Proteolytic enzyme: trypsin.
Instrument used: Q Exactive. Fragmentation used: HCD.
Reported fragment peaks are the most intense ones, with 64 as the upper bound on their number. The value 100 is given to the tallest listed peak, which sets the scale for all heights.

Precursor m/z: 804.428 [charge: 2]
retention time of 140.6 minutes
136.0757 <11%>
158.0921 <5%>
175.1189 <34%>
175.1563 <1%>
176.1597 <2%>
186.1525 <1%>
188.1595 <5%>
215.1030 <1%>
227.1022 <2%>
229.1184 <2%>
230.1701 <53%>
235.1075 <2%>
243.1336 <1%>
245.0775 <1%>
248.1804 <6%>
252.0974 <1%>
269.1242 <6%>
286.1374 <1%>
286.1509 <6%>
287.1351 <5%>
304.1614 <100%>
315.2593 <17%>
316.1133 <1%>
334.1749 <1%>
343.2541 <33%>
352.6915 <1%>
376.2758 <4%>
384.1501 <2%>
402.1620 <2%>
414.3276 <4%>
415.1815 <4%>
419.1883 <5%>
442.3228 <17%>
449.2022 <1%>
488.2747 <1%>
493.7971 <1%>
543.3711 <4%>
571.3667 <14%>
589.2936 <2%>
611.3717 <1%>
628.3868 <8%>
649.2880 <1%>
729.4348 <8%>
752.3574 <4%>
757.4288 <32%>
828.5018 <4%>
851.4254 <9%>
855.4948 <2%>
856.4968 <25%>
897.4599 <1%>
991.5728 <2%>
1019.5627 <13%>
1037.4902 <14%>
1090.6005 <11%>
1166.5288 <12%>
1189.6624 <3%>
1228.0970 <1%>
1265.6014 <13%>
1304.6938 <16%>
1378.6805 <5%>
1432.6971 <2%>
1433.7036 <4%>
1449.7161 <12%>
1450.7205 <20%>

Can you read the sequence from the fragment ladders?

Precursor at m/z 804.428 and 2+, hence neutral mass 1606.841 Da.

y series read C-terminus first; origin at water plus a proton (19.018):
y1 175.1189: +156.1011 = R
y2 304.1614: +129.0425 = E
y3 419.1883: +115.0269 = D
y5 589.2936: +170.1053 = maybe A + V, or G + L/I; order not shown
y6 752.3574: +163.0638 = Y
y7 851.4254: +99.0680 = V
y? 1037.4902: +186.0648 = maybe W, or A + D, or E + G; order not shown
y? 1166.5288: +129.0386 = E
y? 1265.6014: +99.0726 = V
From the final y ion to the full peptide (MH+): 342.25 = L/I with the terminal +229.16

b ladder, starting at 1.007 for a proton, read from the N-terminus:
b1 343.2541: +342.2468 = L/I with the terminal +229.16
b2 442.3228: +99.0687 = V
b3 571.3667: +129.0439 = E
b4 628.3868: +57.0201 = G
b5 757.4288: +129.0420 = E
b6 856.4968: +99.0680 = V
b7 1019.5627: +163.0659 = Y
b8 1090.6005: +71.0378 = A
b9 1189.6624: +99.0619 = V
b10 1304.6938: +115.0314 = D
Beyond the last b ion, up to the whole peptide (MH+, less water): 285.14 = maybe E + R, or V + W; order not shown

Peptide match [TMT6plex]-LVEGEVYAVDER; calc. mass 1606.841 Da. These steps cannot tell L from I.

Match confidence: 99%
Marked peaks:
Y immonium	136.0757
y1-NH3	158.0921
y1	175.1189
int(VD)	215.1030
int(VE)	229.1184
whole tag	230.1701
int(YA)	235.1075
int(DE)	245.0775
int(VEG)	286.1374
y2-H2O	286.1509
y2-NH3	287.1351
y2	304.1614
a1	315.2593
int(EGE)	316.1133
int(VYA)	334.1749
b1	343.2541
y3-NH3	402.1620
a2	414.3276
int(VEGE)	415.1815
y3	419.1883
b2	442.3228
int(GEVY)	449.2022
a3	543.3711
b3	571.3667
y5	589.2936
b4	628.3868
a5	729.4348
y6	752.3574
b5	757.4288
a6	828.5018
y7	851.4254
b6	856.4968
b7	1019.5627
y9	1037.4902
b8	1090.6005
y10	1166.5288
b9	1189.6624
y11	1265.6014
b10	1304.6938